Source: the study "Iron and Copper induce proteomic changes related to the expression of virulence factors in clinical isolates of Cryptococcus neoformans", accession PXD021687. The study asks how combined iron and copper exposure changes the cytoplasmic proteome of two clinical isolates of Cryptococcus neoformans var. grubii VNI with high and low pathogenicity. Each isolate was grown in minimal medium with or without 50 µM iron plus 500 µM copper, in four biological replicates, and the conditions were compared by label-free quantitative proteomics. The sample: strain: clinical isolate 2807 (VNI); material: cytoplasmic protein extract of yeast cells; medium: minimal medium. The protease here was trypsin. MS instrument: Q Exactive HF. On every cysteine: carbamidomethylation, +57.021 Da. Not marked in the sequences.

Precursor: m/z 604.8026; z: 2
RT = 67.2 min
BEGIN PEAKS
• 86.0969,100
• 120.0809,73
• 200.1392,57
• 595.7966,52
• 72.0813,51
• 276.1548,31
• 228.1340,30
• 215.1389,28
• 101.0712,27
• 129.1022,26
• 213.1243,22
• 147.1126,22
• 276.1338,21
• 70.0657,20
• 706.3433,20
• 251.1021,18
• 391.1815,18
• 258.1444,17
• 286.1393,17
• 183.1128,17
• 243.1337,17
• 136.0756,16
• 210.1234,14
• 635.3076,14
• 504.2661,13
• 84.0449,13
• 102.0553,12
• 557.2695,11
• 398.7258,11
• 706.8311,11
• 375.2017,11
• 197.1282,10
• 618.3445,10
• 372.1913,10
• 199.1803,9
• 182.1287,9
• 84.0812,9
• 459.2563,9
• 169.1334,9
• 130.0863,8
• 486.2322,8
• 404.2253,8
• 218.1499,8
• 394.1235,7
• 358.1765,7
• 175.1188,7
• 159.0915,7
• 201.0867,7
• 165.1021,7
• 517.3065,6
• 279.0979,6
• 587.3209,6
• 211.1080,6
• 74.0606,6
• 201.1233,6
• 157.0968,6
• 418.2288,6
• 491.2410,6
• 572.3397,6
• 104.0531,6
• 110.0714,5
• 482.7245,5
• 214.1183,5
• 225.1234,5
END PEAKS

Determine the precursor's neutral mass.
1207.591 Da, the result of (m/z minus 1.00728) times 2.

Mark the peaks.
72.0813: imm. V | 84.0449: imm. E-18 | 84.0812: imm. K-17 | 86.0969: imm. L/I | 101.0712: a(1) | 102.0553: imm. E | 104.0531: imm. M | 120.0809: imm. F | 129.1022: y(1)-18 | 130.0863: y(1)-17 | 147.1126: y(1) | 200.1392: a(2) | 210.1234: b(2)-18 | 211.1080: b(2)-17 | 228.1340: b(2) | 258.1444: y(2)-18 | 276.1338: FQ internal | 276.1548: y(2) | 358.1765: b(3)-17 | 375.2017: b(3) | 391.1815: y(3) | 482.7245: y(8)-17^2+ | 486.2322: b(4)-17 | 491.2410: y(8)^2+ | 504.2661: y(4) | 557.2695: b(5)-17 | 595.7966: precursor-18^2+ | 635.3076: y(5) | 706.3433: y(6)

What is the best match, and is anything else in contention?
QVFQAMIDEK (0.99)